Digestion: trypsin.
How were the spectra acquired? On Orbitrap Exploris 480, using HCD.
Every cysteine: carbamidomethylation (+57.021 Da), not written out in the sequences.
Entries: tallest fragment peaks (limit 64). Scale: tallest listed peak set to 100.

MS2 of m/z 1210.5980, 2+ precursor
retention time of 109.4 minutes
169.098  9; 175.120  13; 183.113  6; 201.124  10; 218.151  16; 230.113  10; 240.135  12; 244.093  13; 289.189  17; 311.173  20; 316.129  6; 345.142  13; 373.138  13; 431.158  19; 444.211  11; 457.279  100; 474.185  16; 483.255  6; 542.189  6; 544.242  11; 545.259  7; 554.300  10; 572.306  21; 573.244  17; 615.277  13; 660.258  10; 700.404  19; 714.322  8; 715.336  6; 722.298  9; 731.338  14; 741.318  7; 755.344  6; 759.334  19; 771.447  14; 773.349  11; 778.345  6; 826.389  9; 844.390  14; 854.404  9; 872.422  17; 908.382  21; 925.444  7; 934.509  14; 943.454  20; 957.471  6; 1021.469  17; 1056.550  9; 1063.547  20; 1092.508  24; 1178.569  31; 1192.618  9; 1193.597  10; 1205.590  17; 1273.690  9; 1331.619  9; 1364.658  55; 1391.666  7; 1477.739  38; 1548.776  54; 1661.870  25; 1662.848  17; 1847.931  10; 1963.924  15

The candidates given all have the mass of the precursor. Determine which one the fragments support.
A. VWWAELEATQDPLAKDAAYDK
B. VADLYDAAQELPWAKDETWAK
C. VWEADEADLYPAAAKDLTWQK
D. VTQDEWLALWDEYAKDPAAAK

D; VTQDEWLALWDEYAKDPAAAK. Matches among the b and y ions: 0 for A, 2 for B, 0 for C and 21 for D.

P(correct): 99%
Peak identities: internal PA = 169.098 | b(2)-H2O = 183.113 | b(2) = 201.124 | y(2) = 218.151 | internal TQ = 230.113 | internal PAA = 240.135 | internal QD = 244.093 | y(3) = 289.189 | b(3)-H2O = 311.173 | internal EW = 316.129 | internal TQD = 345.142 | internal QDE = 373.138 | internal DEW = 431.158 | b(4) = 444.211 | y(5) = 457.279 | internal TQDE = 474.185 | internal DEWL = 544.242 | y(6)-H2O = 554.300 | y(6) = 572.306 | y(7) = 700.404 | a(6) = 731.338 | b(6)-H2O = 741.318 | b(6) = 759.334 | y(8) = 771.447 | b(7)-H2O = 854.404 | b(7) = 872.422 | b(8)-H2O = 925.444 | y(9) = 934.509 | b(8) = 943.454 | b(9) = 1056.550 | y(10) = 1063.547 | y(11) = 1178.569 | y(12) = 1364.658 | y(13) = 1477.739 | y(14) = 1548.776 | y(15) = 1661.870 | y(16) = 1847.931 | b(16) = 1963.924